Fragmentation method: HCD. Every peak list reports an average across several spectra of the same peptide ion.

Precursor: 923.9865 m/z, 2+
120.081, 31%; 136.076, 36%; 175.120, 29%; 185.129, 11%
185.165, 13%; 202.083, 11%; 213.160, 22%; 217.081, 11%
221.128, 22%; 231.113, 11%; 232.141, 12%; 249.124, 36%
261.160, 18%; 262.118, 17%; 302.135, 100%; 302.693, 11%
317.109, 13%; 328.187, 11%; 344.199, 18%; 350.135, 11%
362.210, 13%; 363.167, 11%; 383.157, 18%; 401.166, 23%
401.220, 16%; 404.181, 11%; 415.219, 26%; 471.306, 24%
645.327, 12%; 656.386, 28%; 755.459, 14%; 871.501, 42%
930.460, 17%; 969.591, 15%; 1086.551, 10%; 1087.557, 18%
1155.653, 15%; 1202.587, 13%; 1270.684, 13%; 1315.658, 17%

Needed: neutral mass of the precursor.
1845.958 Da, which is the difference m/z − 1.00728 multiplied by 2.

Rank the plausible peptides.
* IAYTQDGETLVGQPAKR	0.99

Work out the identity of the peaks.
175.120 y1; 471.306 y4; 656.386 y6; 755.459 y7; 969.591 y9; 1155.653 y11; 1270.684 y12; 185.129 b2; 136.076 immonium Y